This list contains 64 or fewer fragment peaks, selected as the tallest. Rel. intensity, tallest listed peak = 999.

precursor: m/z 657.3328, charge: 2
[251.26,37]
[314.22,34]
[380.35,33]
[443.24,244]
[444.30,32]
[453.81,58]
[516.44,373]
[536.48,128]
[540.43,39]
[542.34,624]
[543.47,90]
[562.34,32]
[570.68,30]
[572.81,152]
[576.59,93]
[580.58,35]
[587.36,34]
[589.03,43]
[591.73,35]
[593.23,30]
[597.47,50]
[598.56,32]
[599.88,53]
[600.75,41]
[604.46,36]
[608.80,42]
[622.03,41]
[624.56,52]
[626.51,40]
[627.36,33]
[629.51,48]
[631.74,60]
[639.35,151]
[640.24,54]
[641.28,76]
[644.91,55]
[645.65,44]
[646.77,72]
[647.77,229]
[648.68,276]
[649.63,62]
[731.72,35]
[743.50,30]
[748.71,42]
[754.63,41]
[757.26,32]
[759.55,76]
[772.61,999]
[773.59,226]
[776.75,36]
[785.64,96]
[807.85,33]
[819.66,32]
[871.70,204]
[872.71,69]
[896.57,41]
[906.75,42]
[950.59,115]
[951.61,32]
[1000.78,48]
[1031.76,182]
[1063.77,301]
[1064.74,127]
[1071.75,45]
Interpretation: [Acetyl]-AEAEVPVGTAEAK
P(correct): 0.99
Modified residues: acetylation on the N-terminus
Molecular formula: C56H92N14O22
Calculated mass: 1312.6511 Da
Matched intensity: 51%
Bond coverage: 7 of 12
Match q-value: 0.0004
Observed mass: 1312.651 Da
Order not fixed by the main ion series: A1-E2, G8-T9, A10-K13
Ion assignments:
b3: 314.22
b4: 443.24
b4 13C: 444.30
y11++: 536.48
b5: 542.34
b5 13C: 543.47
y6: 576.59
b6: 639.35
b6 13C: 640.24
precursor-H2O++: 648.68
y8-H2O: 754.63
y8: 772.61
y8 13C: 773.59
y9: 871.70
y9 13C: 872.71
b9: 896.57
y10: 1000.78
y11: 1071.75

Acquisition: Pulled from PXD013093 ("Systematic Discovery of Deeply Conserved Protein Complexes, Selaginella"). organism=Selaginella moellendorffii. The digesting enzyme was trypsin. For these measurements the instrument was Orbitrap Fusion Lumos. The fragment scans are low resolution (about ±0.5 m/z).